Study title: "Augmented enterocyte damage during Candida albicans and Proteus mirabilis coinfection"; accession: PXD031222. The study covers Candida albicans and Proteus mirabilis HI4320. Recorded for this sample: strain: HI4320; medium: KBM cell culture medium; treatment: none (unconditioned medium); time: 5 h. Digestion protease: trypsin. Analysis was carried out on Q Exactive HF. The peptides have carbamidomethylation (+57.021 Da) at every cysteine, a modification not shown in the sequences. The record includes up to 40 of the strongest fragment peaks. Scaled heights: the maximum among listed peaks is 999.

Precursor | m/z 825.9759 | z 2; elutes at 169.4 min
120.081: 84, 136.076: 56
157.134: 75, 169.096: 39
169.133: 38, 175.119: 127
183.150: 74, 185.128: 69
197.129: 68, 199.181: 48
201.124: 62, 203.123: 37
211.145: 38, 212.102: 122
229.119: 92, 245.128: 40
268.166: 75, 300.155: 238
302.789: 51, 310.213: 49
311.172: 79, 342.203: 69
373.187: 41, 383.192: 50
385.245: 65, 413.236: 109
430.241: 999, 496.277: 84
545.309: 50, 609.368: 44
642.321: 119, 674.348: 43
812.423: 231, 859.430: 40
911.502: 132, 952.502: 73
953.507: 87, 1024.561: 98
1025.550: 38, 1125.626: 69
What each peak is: 175.119 y1 +R, 430.241 y4 +PAS, 642.321 y6 +PD, 812.423 y8 +GI, 911.502 y9 +V, 1125.626 y11 +TL, 185.128 b2 +AI, 300.155 b3 +D, 413.236 b4 +L, 245.128 y2-NH3, 609.368 b6-H2O, 157.134 a2, 385.245 a4, 169.096 PA internal, 183.150 IP-CO internal, 201.124 ID-CO internal, 211.145 IP internal, 229.119 ID internal, 268.166 GIP internal, 342.203 IDL internal, 383.192 GIPD internal
Leading candidate: AIDLLTLVGIPDPASR (prob. 0.99)
Modified residues: none; Chemical formula: C74H127N19O23; Intensity explained: 70%; Backbone bonds with an ion: 9 of 15; Species: Proteus mirabilis; Measured neutral mass: 1649.937 Da; Order taken from the database: A1-I2, T6-L7, G9-I10, P11-D12, P13-S15